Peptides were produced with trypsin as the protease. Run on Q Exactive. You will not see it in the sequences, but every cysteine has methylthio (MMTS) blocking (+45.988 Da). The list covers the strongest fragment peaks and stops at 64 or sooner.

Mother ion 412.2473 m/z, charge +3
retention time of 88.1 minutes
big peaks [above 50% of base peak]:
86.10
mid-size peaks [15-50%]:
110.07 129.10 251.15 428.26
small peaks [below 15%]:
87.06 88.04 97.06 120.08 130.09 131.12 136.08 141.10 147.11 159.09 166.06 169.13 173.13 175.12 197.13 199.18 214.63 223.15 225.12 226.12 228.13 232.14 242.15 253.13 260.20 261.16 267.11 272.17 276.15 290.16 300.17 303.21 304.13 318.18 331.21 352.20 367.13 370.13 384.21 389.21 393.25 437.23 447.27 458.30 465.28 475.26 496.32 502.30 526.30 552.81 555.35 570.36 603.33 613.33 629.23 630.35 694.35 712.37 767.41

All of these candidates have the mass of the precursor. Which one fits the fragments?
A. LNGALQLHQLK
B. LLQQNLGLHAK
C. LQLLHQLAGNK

Selected: C, LQLLHQLAGNK.

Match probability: 99%
Annotation:
  86.10 imm(L/I)
  87.06 imm(N)
  110.07 imm(H)
  129.10 y1-H2O
  130.09 y1-NH3
  147.11 y1
  225.12 b2-NH3
  242.15 b2
  261.16 y2
  318.18 y3
  384.21 y7(2+)
  389.21 y4
  502.30 y5
  552.81 y10-NH3(2+)
  613.33 y6-NH3
  630.35 y6
  767.41 y7